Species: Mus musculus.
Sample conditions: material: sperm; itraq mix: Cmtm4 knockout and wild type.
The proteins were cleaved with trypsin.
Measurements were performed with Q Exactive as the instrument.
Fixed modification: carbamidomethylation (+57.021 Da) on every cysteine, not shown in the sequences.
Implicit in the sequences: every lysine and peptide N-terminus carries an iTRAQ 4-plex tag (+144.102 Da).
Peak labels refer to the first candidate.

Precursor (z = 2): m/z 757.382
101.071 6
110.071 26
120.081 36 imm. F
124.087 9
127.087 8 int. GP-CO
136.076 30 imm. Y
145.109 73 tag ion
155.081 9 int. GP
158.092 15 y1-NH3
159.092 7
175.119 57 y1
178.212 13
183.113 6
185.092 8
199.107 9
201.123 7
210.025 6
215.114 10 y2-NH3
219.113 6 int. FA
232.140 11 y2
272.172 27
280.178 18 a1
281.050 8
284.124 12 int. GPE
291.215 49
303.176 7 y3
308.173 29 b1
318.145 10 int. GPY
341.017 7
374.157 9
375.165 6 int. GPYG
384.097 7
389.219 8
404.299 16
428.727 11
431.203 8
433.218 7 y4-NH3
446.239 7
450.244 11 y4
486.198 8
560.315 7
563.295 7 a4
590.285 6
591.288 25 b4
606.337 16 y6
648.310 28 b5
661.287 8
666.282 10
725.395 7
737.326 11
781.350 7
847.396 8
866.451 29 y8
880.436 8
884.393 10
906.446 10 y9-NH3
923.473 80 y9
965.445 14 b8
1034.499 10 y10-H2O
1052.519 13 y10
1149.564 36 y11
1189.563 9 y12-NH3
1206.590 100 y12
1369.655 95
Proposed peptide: YGPEGPYGVFAGR
Assignment confidence: confident
Elemental formula: C68[13C]3H100N17[15N]O19; Cleavages seen: 11 of 12; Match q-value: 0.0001; Protein match: Membrane-associated progesterone receptor component 1 (Pgrmc1, O55022); Location: 107-119; Protein's organism: Mus musculus; Neutral mass: 1512.749 Da; Peptide ends: one end was not made by the enzyme; Order taken from the database: P6-Y7